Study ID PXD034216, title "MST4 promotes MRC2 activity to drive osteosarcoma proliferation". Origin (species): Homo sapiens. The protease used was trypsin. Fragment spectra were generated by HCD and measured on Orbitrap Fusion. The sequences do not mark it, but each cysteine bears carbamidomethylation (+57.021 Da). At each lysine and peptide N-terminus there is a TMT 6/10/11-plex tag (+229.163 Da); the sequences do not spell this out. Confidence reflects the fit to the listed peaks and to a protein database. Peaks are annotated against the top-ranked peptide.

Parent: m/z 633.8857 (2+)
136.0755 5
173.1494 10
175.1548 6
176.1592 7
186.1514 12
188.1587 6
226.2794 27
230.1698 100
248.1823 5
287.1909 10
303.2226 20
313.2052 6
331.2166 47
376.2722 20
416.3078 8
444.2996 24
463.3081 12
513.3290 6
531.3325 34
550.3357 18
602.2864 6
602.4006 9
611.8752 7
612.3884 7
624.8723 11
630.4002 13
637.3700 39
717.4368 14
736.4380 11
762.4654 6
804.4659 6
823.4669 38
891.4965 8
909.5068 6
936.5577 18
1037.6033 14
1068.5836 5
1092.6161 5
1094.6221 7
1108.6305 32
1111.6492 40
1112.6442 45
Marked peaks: 376.2722 = y1 | 463.3081 = y2 | 550.3357 = y3 | 637.3700 = y4 | 736.4380 = y5 | 823.4669 = y6 | 936.5577 = y7 | 331.2166 = b1 | 444.2996 = b2 | 531.3325 = b3 | 630.4002 = b4 | 717.4368 = b5 | 804.4659 = b6 | 891.4965 = b7 | 513.3290 = b3-H2O | 612.3884 = b4-H2O | 303.2226 = a1 | 416.3078 = a2 | 624.8723 = precursor-H2O^2 | 230.1698 = intact tag
Sequence: TISVSSSK (prob. 99%)
Mods: only the fixed ones | Chemical formula: C49[13C]8H101N11[15N]2O18 | Precursor mass error: -2.2 ppm | Matched intensity: 62% | Bonds covered: 7 of 7 | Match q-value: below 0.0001 | Protein match: Formin-binding protein 4 (FNBP4, Q8N3X1) | Protein's organism: Homo sapiens | Residues whose order the peaks leave open: none